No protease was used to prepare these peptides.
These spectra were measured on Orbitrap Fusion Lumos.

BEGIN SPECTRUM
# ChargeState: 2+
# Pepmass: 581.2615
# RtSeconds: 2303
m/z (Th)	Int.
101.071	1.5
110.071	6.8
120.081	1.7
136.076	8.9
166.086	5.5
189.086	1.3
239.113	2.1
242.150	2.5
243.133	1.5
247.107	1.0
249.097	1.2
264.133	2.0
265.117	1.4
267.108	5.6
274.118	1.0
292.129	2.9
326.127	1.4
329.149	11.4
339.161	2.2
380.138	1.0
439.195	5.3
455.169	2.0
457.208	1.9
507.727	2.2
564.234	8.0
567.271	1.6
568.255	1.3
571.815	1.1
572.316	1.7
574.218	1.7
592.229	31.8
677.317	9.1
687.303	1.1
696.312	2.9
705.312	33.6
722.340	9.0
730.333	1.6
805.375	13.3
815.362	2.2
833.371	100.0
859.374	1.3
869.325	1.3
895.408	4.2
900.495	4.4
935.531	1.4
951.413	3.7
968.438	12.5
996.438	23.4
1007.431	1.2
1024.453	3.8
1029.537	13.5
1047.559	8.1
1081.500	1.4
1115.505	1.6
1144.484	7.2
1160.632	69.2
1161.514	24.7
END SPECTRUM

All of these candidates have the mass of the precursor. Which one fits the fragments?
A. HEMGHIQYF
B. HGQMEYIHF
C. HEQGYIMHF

A, which is HEMGHIQYF.

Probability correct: 99%
Fragment ions: 833.371 = b7, 705.312 = b6, 592.229 = b5, 1161.514 = precursor, 996.438 = b8, 805.375 = a7, 968.438 = a8, 329.149 = y2, 677.317 = a6, 136.076 = immonium Y, 564.234 = a5, 110.071 = immonium H, 267.108 = b2, 166.086 = y1, 439.195 = y3-H2O, 895.408 = y7, 1024.453 = y8, 292.129 = internal QY, 242.150 = internal IQ, 815.362 = b7-H2O, 239.113 = a2, 455.169 = b4, 264.133 = internal QY-CO, 457.208 = y3, 120.081 = immonium F, 574.218 = b5-H2O, 101.071 = immonium Q, 326.127 = internal MGH, 1007.431 = y8-NH3, 249.097 = b2-H2O, 687.303 = b6-H2O, 380.138 = b3-H2O